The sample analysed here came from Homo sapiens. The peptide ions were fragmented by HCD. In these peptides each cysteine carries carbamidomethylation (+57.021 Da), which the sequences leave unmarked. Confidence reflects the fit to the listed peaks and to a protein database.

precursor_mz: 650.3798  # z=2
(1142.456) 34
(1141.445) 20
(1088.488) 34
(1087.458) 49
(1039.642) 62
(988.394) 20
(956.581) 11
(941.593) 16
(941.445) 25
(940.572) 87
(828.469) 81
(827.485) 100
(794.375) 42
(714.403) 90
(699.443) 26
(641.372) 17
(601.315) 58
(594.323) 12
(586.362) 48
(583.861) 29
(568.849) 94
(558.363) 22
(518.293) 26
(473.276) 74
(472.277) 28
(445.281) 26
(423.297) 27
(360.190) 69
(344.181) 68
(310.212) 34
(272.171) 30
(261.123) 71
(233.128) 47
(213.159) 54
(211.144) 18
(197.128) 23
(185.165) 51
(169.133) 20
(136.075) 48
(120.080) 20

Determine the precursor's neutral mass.
By the relation M = (m/z − 1.00728) × 2, M is 1298.745 Da.

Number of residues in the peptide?
Peptide length = 11 residues.

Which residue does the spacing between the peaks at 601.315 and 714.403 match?
Delta = 113.088; match: leucine or isoleucine (L/I) (residue mass 113.084).

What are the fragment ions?
y7 at 827.485, y10^2 at 568.849, y6 at 714.403, y8 at 940.572, b4 at 473.276, b2 at 261.123, b3 at 360.190, y3 at 344.181, y9 at 1039.642, y5 at 601.315, int. VL at 213.159, int. VL-CO at 185.165, immonium Y at 136.075, b5 at 586.362, a2 at 233.128, int. PVL at 310.212, b10^2 at 583.861, y4 at 472.277, int. PVLL at 423.297, b6 at 699.443, a4 at 445.281, int. PV at 197.128, a5 at 558.363, int. PV-CO at 169.133, int. PL at 211.144, prec-H2O^2 at 641.372, b8 at 956.581

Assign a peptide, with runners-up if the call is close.
1. YPVLLLEKPLD 99%

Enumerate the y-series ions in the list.
y3, y4, y5, y6, y7, y8, y9 and y10.

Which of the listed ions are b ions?
b2, b3, b4, b5, b6, b8 and b10.

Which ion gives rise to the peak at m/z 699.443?
m/z 699.443: b6, the first 6 residues (YPVLLL), charge 1+.

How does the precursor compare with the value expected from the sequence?
m/z (calc) = 650.3816; error = -2.7 ppm.